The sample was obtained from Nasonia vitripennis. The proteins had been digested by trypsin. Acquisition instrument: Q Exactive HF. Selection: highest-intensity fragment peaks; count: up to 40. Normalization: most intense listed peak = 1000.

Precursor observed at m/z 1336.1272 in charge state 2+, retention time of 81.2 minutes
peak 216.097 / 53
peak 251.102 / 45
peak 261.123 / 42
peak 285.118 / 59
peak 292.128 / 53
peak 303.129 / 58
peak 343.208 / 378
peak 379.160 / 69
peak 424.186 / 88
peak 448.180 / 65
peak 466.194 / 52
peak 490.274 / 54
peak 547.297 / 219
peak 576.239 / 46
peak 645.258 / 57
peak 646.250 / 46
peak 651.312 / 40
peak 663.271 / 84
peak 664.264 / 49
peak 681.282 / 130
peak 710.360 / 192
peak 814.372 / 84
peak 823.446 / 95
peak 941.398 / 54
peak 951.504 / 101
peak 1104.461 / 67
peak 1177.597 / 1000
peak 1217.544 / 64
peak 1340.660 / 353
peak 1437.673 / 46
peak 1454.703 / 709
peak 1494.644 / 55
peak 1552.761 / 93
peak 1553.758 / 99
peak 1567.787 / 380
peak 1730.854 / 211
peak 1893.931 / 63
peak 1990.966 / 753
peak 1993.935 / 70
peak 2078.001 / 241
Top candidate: GAYSSQSPYYINYPEQLYGFPAR
Reliability: very high
Formula: C125H171N29O37
Calculated monoisotopic mass: 2670.2391 Da
Precursor mass error: +0.3 ppm
Share of listed intensity explained: 93%
Bonds covered: 16 of 22
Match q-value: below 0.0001
Source protein: Uncharacterized protein (A0A7M7G0T6)
Residues: 596-618
Organism: Nasonia vitripennis
Observed mass: 2670.240 Da
Annotated peaks:
peak 216.097 / 53 <internal-SQ>
peak 251.102 / 45 <internal-YS>
peak 261.123 / 42 <internal-PY>
peak 285.118 / 59 <internal-SSQ-H2O>
peak 292.128 / 53 <b3>
peak 303.129 / 58 <internal-SSQ>
peak 343.208 / 378 <y3>
peak 379.160 / 69 <b4>
peak 424.186 / 88 <internal-PYY>
peak 448.180 / 65 <b5-H2O>
peak 466.194 / 52 <b5>
peak 490.274 / 54 <y4>
peak 547.297 / 219 <y5>
peak 576.239 / 46 <b6-H2O>
peak 645.258 / 57 <?>
peak 646.250 / 46 <?>
peak 651.312 / 40 <internal-PYYIN>
peak 663.271 / 84 <b7-H2O>
peak 664.264 / 49 <?>
peak 681.282 / 130 <b7>
peak 710.360 / 192 <y6>
peak 814.372 / 84 <internal-PYYINY>
peak 823.446 / 95 <y7>
peak 941.398 / 54 <b9>
peak 951.504 / 101 <y8>
peak 1104.461 / 67 <b10>
peak 1177.597 / 1000 <y10>
peak 1217.544 / 64 <b11>
peak 1340.660 / 353 <y11>
peak 1437.673 / 46 <y12-NH3>
peak 1454.703 / 709 <y12>
peak 1494.644 / 55 <b13>
peak 1552.761 / 93 <?>
peak 1553.758 / 99 <?>
peak 1567.787 / 380 <y13>
peak 1730.854 / 211 <y14>
peak 1893.931 / 63 <?>
peak 1990.966 / 753 <y16>
peak 1993.935 / 70 <?>
peak 2078.001 / 241 <y17>